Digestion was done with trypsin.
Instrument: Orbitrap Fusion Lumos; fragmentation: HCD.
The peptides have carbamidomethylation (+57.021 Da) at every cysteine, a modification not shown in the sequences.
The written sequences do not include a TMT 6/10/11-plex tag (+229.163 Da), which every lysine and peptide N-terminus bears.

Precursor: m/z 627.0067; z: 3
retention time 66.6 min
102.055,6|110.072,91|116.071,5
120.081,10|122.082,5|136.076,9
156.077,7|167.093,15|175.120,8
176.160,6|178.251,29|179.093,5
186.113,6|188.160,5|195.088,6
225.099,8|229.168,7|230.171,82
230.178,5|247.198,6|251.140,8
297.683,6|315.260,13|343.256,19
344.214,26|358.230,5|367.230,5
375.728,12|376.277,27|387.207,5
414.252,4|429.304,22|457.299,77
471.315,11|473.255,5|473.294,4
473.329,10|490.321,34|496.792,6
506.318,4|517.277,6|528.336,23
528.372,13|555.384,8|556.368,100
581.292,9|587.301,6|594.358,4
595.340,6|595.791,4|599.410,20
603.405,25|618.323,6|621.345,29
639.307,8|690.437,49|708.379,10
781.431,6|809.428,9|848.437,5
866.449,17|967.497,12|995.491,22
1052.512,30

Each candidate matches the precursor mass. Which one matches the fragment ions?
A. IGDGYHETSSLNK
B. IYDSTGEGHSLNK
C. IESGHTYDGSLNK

(B)
In terms of matched b and y ions, the counts are 5 for A, 13 for B and 5 for C.

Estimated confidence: confident, 99%
Matched peaks:
- imm(E), 102.055
- imm(H), 110.072
- imm(Y), 136.076
- intact tag, 230.171
- a1, 315.260
- b1, 343.256
- y1, 376.277
- y5++, 414.252
- y2-NH3, 473.294
- y2, 490.321
- b2, 506.318
- y3, 603.405
- b3, 621.345
- y4, 690.437
- b4, 708.379
- a5, 781.431
- b5, 809.428
- b6-H2O, 848.437
- b6, 866.449
- a7, 967.497
- b7, 995.491
- b8, 1052.512